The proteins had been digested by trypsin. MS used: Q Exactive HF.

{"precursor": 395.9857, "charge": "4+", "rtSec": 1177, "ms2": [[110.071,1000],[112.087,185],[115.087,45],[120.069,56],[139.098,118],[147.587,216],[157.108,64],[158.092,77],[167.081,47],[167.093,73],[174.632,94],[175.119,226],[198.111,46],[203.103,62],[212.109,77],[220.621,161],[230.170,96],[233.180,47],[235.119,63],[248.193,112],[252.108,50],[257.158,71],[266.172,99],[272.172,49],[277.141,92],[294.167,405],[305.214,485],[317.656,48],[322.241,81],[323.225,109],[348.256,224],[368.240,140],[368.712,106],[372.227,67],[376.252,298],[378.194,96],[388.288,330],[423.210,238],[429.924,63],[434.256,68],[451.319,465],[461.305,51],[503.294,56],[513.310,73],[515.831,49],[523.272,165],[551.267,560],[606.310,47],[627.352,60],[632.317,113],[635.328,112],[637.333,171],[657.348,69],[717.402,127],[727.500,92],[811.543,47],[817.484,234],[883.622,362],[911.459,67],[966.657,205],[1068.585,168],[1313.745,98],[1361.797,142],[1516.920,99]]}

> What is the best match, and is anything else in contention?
{"RHEQM(ox)K(tmtpro)K(tmtpro)": "secure"}

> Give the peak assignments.
Imm-H (110.071); b4 (551.267); tag ion (305.214); y1 (451.319); b2 (294.167); y2 (883.622); b3 (423.210); b2(2+) (147.587); y3-CH4SO (966.657); Imm-R-NH3 (112.087); a4 (523.272); a2 (266.172); b2-NH3 (277.141); b3(2+) (212.109); y5(3+) (429.924); b3-H2O(2+) (203.103); y3(2+) (515.831)

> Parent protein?
Septin-7 (Septin7, Q9WVC0), residues 381 to 387 (other genes whose proteins hold it: 4).

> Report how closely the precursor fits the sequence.
Error in ppm: +1.5 (calculated m/z 395.9851).

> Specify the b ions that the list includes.
b2, b3 and b4.